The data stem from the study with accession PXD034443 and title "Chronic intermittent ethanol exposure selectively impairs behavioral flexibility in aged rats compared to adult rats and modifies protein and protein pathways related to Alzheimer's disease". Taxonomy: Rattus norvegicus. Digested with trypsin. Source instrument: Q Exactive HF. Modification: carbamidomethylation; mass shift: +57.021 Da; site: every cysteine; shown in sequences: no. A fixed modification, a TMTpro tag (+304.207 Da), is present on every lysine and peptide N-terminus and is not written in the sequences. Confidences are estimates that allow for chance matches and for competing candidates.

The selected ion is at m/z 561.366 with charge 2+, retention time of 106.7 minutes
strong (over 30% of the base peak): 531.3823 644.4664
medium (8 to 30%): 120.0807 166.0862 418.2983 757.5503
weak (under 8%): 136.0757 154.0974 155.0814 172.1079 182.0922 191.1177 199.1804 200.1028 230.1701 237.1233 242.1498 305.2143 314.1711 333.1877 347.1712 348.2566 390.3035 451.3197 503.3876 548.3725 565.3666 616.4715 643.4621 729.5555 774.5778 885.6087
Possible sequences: {"LLLIQAF": "98%"}
Modifications: only the fixed ones
Formula: C49[13C]7H93N9[15N]2O12
Calculated monoisotopic mass: 1120.7181 Da
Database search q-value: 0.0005
Precursor neutral mass: 1120.717 Da
Peak labels: 644.4664 (b3+) | 531.3823 (b2+) | 757.5503 (b4+) | 166.0862 (y1+) | 418.2983 (b1+) | 120.0807 (immonium F) | 237.1233 (y2+) | 616.4715 (a3+) | 242.1498 (int. IQ) | 347.1712 (y3-H2O+) | 390.3035 (a1+) | 305.2143 (cleaved tag) | 885.6087 (b5+) | 172.1079 (int. QA-CO) | 200.1028 (int. QA) | 729.5555 (a4+) | 503.3876 (a2+)